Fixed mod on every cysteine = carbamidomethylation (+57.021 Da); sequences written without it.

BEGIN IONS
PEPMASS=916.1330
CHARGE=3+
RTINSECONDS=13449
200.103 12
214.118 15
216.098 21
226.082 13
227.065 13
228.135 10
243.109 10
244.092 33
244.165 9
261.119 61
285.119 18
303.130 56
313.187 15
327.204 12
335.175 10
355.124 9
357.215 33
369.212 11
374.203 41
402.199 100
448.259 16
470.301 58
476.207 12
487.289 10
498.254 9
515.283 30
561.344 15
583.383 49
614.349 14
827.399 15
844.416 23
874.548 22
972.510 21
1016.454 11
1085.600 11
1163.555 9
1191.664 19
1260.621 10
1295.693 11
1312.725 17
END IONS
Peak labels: 261.12 (y2 +NQ) | 476.21 (y4 +SQ) | 844.42 (y8) | 972.51 (y9 +K) | 1085.60 (y10 +L) | 1312.73 (y13 +GGL) | 303.13 (b3 +STN) | 402.20 (b4 +V) | 515.28 (b5 +I) | 614.35 (b6 +V) | 243.11 (y2-18) | 244.09 (y2-17) | 1295.69 (y13-17) | 285.12 (b3-18) | 498.25 (b5-17) | 374.20 (a4) | 487.29 (a5) | 214.12 (internal NV) | 216.10 (internal TN) | 228.14 (internal LGG) | 327.20 (internal NVI) | 369.21 (internal PTVA)
Peptide: STNVIVDSGGFDELGGLLKPTVASQNQ (0.90)
Modified residues: none; Calculated monoisotopic mass: 2745.3821 Da; Precursor mass error: -1.8 ppm; Bonds covered: 10 of 26; Protein match: Phosphatidylinositol-binding clathrin assembly protein (PICALM, Q13492); Location: 497-523; Protein's organism: Homo sapiens; Observed mass: 2745.377 Da; Order not fixed by the main ion series: S1-N3, D7-L14, G15-L17, P20-A23, S24-Q25, N26-Q27

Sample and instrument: The sample was prepared from Homo sapiens. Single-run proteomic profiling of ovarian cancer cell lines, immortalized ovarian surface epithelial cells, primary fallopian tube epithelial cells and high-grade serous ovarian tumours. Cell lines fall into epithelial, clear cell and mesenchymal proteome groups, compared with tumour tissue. Sample details: material: high-grade serous ovarian tumour tissue; clinical group: high-grade serous ovarian cancer. Peptides were fragmented with HCD.